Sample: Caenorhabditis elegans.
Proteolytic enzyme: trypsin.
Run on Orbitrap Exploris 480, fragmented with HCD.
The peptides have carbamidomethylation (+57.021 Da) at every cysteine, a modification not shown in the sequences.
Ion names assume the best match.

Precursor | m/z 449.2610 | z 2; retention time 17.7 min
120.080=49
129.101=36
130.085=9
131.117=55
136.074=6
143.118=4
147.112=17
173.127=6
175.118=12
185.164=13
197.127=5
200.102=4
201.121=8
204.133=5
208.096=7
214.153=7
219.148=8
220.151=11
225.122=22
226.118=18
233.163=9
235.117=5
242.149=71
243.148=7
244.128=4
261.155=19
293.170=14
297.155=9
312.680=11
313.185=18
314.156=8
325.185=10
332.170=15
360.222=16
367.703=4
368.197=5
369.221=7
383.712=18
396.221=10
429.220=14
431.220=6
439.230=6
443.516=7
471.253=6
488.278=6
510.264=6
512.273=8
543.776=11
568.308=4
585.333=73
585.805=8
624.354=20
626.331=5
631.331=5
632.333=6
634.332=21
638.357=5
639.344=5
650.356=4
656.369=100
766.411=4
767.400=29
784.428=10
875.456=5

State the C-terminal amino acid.
Lysine [K].

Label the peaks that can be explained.
656.369: y6; 585.333: y5; 242.149: b2; 129.101: y1-H2O; 767.400: y7-NH3; 225.122: b2-NH3; 261.155: y2; 226.118: int PQ; 313.185: b3; 147.112: y1; 360.222: y3; 293.170: y5++; 396.221: int APQV; 325.185: int PQV; 784.428: y7; 297.155: int QAP; 130.085: y1-NH3; 214.153: a2; 439.230: int PQVN; 488.278: y4; 471.253: y4-NH3; 639.344: y6-NH3; 200.102: int QA; 568.308: y5-NH3; 244.128: y2-NH3

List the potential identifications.
LQAPQVNK
Chance of being right: 0.99

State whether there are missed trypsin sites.
No missed cleavages.

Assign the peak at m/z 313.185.
m/z 313.185 = b3; the first 3 residues (LQA), charge 1+.

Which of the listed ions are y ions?
y1, y2, y3, y4, y5, y6 and y7.